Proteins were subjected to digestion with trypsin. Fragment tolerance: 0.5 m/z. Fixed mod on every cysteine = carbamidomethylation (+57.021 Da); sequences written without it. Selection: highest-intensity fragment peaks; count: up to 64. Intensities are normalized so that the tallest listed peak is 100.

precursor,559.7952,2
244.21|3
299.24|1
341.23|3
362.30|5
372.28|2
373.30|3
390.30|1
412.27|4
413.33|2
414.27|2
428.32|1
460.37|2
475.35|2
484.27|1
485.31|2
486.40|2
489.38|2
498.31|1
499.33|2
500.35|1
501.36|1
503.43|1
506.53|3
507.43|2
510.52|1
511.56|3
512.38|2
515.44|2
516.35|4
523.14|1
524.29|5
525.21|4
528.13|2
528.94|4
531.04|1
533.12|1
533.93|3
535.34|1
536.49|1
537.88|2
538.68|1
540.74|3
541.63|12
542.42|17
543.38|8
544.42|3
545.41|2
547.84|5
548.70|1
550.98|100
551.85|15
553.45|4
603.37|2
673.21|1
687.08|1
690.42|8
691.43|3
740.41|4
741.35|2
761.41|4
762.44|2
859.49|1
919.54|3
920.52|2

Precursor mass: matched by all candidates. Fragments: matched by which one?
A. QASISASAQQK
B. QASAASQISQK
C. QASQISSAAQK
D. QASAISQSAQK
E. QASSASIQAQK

Answer: B
The number of matched b and y ions is 2 for A, 8 for B, 3 for C, 3 for D and 3 for E.

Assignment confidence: 99%
Identified fragments:
p-H2O(2+): 550.98
y6: 690.42
y3: 362.30
b5-NH3: 412.27
b8-NH3: 740.41
y7: 761.41
b6: 516.35
b4-NH3: 341.23
y6 isotope: 691.43
y9: 919.54
y4: 475.35
y5: 603.37
b6-NH3: 499.33
b8-NH3 isotope: 741.35
y7 isotope: 762.44
b5-NH3 isotope: 413.33
y9 isotope: 920.52